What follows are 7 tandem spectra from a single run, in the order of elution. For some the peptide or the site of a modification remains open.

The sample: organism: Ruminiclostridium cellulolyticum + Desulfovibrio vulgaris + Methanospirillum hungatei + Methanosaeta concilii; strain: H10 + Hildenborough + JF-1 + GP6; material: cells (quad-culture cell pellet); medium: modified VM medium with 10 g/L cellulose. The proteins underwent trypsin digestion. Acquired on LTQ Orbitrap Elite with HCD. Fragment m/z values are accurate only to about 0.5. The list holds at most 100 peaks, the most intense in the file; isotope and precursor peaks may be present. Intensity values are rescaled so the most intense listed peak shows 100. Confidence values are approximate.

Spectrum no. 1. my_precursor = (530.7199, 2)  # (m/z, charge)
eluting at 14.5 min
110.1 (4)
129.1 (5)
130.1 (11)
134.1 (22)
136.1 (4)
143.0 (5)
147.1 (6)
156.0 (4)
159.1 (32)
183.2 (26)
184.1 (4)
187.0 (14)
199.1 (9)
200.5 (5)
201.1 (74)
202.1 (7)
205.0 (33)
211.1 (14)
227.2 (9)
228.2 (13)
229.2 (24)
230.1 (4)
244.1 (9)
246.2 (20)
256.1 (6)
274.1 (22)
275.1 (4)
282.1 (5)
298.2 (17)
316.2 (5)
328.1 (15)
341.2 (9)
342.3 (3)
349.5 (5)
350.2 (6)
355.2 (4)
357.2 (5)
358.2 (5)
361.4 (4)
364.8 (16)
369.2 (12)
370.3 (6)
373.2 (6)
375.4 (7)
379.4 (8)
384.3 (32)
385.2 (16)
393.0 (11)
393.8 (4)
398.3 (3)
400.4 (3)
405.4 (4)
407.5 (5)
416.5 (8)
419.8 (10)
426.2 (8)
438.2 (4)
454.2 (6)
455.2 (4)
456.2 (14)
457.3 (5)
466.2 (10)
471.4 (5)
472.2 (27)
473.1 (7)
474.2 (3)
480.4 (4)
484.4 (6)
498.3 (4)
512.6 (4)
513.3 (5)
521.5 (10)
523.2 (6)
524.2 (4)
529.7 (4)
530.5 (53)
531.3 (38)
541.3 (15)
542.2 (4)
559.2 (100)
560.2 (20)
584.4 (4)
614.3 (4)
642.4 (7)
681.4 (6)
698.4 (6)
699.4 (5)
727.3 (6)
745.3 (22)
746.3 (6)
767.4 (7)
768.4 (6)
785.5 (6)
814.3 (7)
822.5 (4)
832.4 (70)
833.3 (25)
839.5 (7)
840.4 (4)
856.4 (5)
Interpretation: unknown

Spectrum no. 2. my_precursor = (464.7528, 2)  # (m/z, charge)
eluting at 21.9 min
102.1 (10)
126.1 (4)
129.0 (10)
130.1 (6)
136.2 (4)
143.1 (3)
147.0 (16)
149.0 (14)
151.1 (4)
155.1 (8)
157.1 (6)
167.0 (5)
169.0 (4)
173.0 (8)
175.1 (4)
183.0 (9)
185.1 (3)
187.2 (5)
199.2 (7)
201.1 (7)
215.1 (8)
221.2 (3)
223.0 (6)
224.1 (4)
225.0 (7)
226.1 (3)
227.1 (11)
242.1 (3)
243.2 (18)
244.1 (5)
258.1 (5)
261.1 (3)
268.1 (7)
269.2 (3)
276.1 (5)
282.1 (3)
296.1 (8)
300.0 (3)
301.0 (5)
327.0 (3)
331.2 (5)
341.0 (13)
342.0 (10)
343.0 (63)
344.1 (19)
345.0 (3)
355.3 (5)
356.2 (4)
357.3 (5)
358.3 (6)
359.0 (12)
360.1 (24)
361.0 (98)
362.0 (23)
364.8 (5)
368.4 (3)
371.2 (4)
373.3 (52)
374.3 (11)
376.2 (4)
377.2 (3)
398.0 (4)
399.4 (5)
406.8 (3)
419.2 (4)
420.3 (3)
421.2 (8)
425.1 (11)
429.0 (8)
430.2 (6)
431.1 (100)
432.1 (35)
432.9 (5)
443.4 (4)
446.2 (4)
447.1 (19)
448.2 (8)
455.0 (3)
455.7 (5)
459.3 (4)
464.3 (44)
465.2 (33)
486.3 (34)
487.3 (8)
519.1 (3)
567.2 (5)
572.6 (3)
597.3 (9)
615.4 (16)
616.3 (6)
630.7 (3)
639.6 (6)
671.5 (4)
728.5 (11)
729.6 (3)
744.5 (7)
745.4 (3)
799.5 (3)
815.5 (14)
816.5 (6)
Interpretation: EALELPEK (confidence 98%)
Source protein: Stage 0 sporulation protein A homolog (Ccel_2113, B8I425)
Fragment assignments:
m/z 147.0: y_1
m/z 276.1: y_2
m/z 373.3: y_3
m/z 486.3: y_4
m/z 615.4: y_5
m/z 728.5: y_6
m/z 799.5: y_7
m/z 201.1: b_2
m/z 258.1: y_2-H2O
m/z 597.3: y_5-H2O
m/z 183.0: b_2-H2O
m/z 102.1: a_1
m/z 173.0: a_2
m/z 374.3: y_3 isotope
m/z 487.3: y_4 isotope
m/z 616.3: y_5 isotope
m/z 729.6: y_6 isotope

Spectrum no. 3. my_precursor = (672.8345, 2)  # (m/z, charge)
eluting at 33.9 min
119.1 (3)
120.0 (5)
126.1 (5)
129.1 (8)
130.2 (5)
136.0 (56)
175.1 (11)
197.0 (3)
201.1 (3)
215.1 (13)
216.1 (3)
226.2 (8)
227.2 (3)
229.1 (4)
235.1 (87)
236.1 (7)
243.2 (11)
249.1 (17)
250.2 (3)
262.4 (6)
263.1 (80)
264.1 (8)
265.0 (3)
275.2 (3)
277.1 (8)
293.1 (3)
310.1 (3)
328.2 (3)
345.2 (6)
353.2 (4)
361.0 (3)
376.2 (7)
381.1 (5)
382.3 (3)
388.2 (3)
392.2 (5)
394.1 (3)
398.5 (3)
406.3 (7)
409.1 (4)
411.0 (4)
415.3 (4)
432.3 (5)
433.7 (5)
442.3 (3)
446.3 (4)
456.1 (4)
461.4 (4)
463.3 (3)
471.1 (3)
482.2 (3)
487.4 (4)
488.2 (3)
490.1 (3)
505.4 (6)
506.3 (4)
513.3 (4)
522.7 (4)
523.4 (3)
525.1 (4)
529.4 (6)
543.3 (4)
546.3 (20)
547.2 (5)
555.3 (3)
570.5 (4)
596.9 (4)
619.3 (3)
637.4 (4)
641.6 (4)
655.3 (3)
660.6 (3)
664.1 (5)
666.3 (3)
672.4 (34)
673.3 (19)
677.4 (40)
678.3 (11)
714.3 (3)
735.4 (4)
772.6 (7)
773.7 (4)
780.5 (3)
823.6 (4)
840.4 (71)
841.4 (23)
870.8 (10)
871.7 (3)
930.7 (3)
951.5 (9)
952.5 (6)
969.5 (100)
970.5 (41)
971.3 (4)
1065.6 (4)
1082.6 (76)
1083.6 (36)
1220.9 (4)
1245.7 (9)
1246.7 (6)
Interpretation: VYIEYMNSGIR (confidence 98%)
Source protein: S-layer domain protein (Ccel_0289, B8I596)
Fragment assignments:
m/z 175.1: y_1
m/z 345.2: y_3
m/z 432.3: y_4
m/z 546.3: y_5
m/z 677.4: y_6
m/z 840.4: y_7
m/z 969.5: y_8
m/z 1082.6: y_9
m/z 1245.7: y_10
m/z 263.1: b_2
m/z 376.2: b_3
m/z 505.4: b_4
m/z 415.3: y_4-NH3
m/z 951.5: y_8-H2O
m/z 1065.6: y_9-NH3
m/z 235.1: a_2
m/z 136.0: Imm-Y
m/z 547.2: y_5 isotope
m/z 678.3: y_6 isotope
m/z 841.4: y_7 isotope
m/z 970.5: y_8 isotope
m/z 1083.6: y_9 isotope
m/z 1246.7: y_10 isotope

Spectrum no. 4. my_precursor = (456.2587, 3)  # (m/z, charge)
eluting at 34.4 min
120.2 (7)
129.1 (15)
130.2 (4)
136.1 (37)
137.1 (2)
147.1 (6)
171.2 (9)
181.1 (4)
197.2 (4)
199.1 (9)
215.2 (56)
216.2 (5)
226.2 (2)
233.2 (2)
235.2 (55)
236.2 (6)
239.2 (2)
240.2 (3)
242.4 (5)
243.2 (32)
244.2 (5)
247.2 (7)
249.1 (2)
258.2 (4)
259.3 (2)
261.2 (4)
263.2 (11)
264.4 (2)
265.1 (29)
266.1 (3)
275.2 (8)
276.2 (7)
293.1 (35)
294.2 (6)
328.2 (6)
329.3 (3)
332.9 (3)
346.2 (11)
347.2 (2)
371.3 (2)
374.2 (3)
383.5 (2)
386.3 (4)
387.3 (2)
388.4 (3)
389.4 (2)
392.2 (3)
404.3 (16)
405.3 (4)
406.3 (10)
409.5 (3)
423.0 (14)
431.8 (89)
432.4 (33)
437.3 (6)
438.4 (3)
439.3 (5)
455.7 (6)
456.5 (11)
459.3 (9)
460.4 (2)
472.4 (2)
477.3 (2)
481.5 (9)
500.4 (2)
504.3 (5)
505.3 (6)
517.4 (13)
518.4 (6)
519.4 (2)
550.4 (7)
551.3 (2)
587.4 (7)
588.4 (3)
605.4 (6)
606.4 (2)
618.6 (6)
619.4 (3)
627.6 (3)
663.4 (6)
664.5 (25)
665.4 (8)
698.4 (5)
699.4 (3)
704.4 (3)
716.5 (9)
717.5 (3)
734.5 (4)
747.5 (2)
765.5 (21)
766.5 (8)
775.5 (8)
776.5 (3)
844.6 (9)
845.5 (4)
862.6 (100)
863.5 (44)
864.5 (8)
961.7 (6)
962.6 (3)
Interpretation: IEYVPTFIKEK (confidence 99%)
Source protein: Orotidine 5'-phosphate decarboxylase (pyrF, B8I771)
Fragment assignments:
m/z 147.1: y_1
m/z 404.3: y_3
m/z 517.4: y_4
m/z 664.5: y_5
m/z 332.9: y_5^2
m/z 765.5: y_6
m/z 862.6: y_7
m/z 431.8: y_7^2
m/z 961.7: y_8
m/z 481.5: y_8^2
m/z 243.2: b_2
m/z 406.3: b_3
m/z 505.3: b_4
m/z 129.1: y_1-H2O
m/z 258.2: y_2-H2O
m/z 386.3: y_3-H2O
m/z 844.6: y_7-H2O
m/z 423.0: y_7-H2O^2
m/z 215.2: a_2
m/z 120.2: Imm-F
m/z 136.1: Imm-Y
m/z 405.3: y_3 isotope
m/z 518.4: y_4 isotope
m/z 665.4: y_5 isotope
m/z 766.5: y_6 isotope
m/z 863.5: y_7 isotope
m/z 962.6: y_8 isotope

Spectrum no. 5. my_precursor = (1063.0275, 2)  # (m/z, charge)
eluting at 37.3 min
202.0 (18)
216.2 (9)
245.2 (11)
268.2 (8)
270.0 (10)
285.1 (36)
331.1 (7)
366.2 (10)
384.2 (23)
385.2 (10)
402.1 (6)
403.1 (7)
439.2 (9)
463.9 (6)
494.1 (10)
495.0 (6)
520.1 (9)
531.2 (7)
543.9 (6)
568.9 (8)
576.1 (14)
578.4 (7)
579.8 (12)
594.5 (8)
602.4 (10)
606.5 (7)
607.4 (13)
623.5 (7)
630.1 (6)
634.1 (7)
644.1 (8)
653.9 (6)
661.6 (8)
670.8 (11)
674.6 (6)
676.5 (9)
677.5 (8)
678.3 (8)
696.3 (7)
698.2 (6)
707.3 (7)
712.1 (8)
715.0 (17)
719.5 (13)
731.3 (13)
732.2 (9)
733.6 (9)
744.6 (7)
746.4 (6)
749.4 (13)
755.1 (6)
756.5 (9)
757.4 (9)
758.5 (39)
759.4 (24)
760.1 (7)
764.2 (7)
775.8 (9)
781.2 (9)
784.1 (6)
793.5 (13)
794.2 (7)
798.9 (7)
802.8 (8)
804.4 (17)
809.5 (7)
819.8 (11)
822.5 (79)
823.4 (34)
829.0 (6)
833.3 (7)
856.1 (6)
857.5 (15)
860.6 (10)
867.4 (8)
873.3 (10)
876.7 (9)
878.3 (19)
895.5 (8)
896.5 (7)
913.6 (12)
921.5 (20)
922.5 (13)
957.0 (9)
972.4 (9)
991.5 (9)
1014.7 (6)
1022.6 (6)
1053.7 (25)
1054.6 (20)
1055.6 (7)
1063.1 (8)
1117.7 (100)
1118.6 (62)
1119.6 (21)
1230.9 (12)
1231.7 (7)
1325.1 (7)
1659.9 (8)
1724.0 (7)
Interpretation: NSTVSQDYIPVVPM[Oxidation]GTSVSK (confidence 90%)
Source protein: Ig domain protein group 2 domain protein (Ccel_2358, B8I5F6)
Fragment assignments:
m/z 578.4: y_6
m/z 822.5: y_8
m/z 921.5: y_9
m/z 1117.7: y_11
m/z 755.1: y_14^2
m/z 1724.0: y_16
m/z 202.0: b_2
m/z 895.5: b_8
m/z 216.2: y_2-H2O
m/z 804.4: y_8-H2O
m/z 285.1: b_3-H2O
m/z 384.2: b_4-H2O
m/z 878.3: b_8-NH3
m/z 991.5: b_9-NH3
m/z 867.4: a_8
m/z 823.4: y_8 isotope
m/z 922.5: y_9 isotope
m/z 1118.6: y_11 isotope

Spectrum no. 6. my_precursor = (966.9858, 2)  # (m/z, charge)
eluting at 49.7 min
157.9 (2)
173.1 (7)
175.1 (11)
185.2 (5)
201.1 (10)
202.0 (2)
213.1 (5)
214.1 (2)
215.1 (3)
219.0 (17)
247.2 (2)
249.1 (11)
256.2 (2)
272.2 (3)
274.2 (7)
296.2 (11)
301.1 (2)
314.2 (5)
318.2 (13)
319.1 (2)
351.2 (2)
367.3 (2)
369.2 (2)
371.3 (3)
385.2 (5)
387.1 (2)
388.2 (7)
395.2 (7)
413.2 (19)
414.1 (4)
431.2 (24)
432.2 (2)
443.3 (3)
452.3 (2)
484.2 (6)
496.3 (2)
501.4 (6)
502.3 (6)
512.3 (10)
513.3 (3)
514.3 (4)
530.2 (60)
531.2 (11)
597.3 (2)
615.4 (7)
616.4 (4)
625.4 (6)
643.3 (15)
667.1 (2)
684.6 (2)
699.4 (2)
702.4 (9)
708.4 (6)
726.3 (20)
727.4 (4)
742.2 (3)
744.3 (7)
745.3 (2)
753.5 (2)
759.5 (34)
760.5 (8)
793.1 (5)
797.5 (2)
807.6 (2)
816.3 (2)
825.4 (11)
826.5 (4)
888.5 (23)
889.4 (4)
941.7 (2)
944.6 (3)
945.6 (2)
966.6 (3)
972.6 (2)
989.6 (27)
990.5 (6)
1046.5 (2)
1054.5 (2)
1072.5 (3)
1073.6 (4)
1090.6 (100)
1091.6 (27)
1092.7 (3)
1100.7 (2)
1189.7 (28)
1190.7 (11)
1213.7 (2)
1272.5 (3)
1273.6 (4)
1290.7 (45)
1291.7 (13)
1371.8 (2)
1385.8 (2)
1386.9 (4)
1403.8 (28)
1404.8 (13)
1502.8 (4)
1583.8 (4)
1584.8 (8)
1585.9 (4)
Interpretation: no reliable match

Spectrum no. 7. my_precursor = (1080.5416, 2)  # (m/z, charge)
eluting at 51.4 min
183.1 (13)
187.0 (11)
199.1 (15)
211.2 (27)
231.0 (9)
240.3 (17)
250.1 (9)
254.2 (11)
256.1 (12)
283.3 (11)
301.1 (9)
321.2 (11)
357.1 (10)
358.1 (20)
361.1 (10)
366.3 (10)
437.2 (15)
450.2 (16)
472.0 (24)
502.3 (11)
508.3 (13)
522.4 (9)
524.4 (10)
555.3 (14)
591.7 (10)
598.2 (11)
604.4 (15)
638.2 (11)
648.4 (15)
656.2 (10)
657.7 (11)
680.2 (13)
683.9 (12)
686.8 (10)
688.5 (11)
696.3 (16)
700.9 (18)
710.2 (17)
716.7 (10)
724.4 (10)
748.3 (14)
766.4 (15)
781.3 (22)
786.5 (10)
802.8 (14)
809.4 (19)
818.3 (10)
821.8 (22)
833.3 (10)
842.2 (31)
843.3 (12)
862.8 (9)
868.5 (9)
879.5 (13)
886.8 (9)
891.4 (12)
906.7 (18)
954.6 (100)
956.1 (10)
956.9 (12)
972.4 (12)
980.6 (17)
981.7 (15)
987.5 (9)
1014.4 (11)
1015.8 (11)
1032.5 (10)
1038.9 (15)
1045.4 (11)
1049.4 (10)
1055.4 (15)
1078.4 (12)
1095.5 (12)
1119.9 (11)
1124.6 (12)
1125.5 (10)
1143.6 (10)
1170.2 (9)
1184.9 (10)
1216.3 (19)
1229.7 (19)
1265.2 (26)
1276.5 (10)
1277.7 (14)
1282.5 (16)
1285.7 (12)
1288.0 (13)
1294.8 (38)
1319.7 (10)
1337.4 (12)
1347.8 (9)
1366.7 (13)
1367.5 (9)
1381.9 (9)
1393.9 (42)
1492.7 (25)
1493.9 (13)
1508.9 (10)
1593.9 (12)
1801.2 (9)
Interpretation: no confident match